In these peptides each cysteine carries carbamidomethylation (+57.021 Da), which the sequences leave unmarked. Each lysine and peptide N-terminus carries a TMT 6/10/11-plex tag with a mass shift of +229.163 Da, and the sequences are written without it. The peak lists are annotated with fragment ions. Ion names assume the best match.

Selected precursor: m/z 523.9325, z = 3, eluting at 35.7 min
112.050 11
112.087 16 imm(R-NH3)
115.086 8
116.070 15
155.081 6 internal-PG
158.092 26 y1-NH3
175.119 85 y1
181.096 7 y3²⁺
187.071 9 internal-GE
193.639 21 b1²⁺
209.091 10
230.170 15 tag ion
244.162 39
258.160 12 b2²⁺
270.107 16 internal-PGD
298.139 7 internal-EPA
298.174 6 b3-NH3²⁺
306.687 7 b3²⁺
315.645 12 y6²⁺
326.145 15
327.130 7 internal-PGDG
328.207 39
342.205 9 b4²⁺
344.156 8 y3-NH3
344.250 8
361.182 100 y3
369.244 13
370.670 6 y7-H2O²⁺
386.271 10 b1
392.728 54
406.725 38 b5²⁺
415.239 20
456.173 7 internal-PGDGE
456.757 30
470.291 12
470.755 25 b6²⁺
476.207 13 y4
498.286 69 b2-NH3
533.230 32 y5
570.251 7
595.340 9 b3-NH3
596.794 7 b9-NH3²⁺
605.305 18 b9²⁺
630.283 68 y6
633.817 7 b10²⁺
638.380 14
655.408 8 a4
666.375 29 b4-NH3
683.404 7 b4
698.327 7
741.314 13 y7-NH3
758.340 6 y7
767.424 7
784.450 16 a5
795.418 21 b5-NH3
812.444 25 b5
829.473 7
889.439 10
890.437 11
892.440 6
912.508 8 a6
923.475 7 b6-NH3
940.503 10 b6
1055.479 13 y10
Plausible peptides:
- REPAEQPGDGER (confidence 99%)
Modified residues: only the fixed ones | Chemical formula: C61[13C]4H105N20[15N]O24 | Theoretical neutral mass: 1568.7746 Da | Precursor error: +0.7 ppm | Share of listed intensity explained: 71% | Bond coverage: 11 of 11 | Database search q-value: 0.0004 | Order taken from the database: none

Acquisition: Taxonomy: Homo sapiens. Sample conditions: strain: MIA PaCa-2; material: cells. Digestion enzyme: trypsin. Measured on Q Exactive.